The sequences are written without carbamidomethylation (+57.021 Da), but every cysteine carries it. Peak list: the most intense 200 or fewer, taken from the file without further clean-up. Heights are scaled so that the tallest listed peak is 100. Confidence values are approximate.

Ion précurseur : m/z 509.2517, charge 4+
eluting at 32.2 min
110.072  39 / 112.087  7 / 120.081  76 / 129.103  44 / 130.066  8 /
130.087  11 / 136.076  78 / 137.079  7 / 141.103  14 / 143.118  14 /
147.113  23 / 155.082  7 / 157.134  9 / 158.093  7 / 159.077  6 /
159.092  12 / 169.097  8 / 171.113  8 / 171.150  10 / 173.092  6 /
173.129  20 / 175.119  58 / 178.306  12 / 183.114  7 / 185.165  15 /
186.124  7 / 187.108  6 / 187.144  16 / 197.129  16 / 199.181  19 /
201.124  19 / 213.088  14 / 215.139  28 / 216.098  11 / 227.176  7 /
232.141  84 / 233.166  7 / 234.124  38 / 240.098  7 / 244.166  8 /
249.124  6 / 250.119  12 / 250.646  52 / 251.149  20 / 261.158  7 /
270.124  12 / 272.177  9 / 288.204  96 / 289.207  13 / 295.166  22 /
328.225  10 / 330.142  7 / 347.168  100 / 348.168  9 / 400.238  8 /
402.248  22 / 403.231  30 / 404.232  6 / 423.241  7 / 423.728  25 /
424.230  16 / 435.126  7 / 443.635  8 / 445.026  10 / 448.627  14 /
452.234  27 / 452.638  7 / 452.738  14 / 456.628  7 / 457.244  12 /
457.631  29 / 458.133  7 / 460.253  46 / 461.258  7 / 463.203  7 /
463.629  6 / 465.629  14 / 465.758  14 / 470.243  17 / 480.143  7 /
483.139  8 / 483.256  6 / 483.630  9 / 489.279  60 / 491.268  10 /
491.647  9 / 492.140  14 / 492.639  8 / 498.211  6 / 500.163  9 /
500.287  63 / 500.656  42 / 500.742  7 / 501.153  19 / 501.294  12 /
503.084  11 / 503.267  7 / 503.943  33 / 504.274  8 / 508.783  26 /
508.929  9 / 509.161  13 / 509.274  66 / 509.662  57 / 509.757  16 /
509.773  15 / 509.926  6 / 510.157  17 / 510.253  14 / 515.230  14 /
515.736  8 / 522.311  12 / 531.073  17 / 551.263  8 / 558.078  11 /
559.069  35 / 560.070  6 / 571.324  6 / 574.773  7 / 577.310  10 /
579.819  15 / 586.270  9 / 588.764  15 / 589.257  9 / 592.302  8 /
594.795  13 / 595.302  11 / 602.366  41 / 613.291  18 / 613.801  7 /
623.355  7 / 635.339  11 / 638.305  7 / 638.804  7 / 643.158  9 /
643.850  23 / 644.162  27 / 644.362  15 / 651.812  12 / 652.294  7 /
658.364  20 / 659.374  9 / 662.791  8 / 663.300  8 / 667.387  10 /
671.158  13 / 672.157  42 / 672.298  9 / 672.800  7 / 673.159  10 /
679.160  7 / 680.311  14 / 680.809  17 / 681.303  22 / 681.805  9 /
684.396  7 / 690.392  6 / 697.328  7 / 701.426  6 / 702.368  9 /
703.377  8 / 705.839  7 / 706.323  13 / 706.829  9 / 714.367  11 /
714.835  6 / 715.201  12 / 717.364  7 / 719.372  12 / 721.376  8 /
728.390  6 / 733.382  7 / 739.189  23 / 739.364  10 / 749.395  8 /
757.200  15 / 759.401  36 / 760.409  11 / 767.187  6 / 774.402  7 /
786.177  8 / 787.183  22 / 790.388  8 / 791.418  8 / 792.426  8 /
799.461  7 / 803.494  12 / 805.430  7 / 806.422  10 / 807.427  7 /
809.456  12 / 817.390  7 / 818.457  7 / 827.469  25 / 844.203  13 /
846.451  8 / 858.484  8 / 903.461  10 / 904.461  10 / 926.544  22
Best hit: NYNYHVTHFVTSAPDIR, 0.99
Calculated mass: 2032.9755 Da; Matched intensity: 22%; Backbone bonds with an ion: 8 of 16; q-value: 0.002
Fragment annotation: 110.072 = H immonium; 112.087 = R-17 immonium; 120.081 = F immonium; 136.076 = Y immonium; 137.079 = Y immonium iso1; 158.093 = y1-17; 175.119 = y1; 250.119 = a2; 250.646 = y4^2+; 251.149 = y4^2+ iso1; 288.204 = y2; 289.207 = y2 iso1; 403.231 = y3; 404.232 = y3 iso1; 483.256 = y4-17; 500.287 = y4; 515.230 = b8^2+; 515.736 = b8^2+ iso1; 571.324 = y5; 588.764 = b9^2+; 638.305 = b10^2+; 638.804 = b10^2+ iso1; 680.311 = b11-17^2+; 680.809 = b11-17^2+ iso1; 759.401 = y7; 760.409 = y7 iso1

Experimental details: Peptides were produced with trypsin as the protease. The spectra come from Orbitrap Fusion Lumos, and fragmentation was by HCD.